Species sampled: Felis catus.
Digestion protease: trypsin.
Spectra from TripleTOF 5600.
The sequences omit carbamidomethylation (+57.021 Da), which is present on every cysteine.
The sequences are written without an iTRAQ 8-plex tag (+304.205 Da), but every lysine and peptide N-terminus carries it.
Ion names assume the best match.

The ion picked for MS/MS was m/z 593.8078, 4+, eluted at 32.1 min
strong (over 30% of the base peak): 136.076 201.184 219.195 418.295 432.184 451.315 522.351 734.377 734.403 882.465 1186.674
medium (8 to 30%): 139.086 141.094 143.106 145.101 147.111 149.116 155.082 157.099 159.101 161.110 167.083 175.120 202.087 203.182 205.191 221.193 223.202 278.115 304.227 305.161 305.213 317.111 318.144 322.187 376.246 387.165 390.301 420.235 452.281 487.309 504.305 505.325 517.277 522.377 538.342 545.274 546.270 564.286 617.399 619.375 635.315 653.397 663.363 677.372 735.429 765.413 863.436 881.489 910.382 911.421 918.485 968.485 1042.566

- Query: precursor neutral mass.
  2371.202 Da, i.e. (m/z − 1.00728) × 4.

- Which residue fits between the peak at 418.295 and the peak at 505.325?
  A residue mass of 87.032, that of serine (S), matches the observed gap of 87.030.

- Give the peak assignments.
  136.076 is Imm-Y; 305.213 is tag ion; 317.111 is int SND; 318.144 is int PGY; 390.301 is a(1); 418.295 is b(1); 432.184 is int PGYN; 451.315 is y(1); 487.309 is b(2)-H2O; 505.325 is b(2); 522.351 is y(2); 545.274 is int PGYNI; 619.375 is b(3); 653.397 is y(3); 734.403 is b(4); 918.485 is b(6)

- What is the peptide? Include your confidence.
  1. ISNDPSPGYNIEQMAK - 0.99

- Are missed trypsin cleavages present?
  There are none.

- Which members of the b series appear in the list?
  b1, b2, b3, b4 and b6.